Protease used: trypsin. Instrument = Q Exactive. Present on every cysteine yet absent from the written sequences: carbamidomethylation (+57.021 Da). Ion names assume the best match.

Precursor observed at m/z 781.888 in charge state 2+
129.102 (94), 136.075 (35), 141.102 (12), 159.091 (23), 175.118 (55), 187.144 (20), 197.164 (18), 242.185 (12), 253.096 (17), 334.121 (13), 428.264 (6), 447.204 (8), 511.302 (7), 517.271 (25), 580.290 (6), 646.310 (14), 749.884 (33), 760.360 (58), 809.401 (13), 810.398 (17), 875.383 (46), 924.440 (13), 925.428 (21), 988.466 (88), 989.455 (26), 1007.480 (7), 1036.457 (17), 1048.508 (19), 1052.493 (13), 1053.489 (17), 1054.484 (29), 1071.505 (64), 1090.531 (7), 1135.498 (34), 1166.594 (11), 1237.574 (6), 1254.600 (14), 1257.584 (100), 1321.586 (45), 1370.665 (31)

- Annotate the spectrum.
  175.118 -> y1+ | 517.271 -> y4+ | 646.310 -> y5+ | 760.360 -> y6+ | 875.383 -> y7+ | 988.466 -> y8+ | 1135.498 -> y9+ | 1321.586 -> y10+ | 242.185 -> b2+ | 428.264 -> b3+ | 1071.505 -> y9-CH4SO+ | 1257.584 -> y10-CH4SO+ | 1370.665 -> y11-CH4SO+ | 511.302 -> b4-CH4SO+ | 749.884 -> prec-CH4SO++ | 447.204 -> int. IWM[Oxidation] | 159.091 -> imm. W

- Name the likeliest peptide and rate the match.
  KIWM[Oxidation]LDNENLDR (almost certain)

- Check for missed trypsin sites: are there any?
  Yes, 1: after K1.

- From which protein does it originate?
  SLC3A1 (MEDL_48134, A0A8S3TWK2), residues 457 to 468; it is shared, with other genes numbering 1.

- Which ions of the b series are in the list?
  b2 and b3.

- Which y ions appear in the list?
  y1, y4, y5, y6, y7, y8, y9 and y10.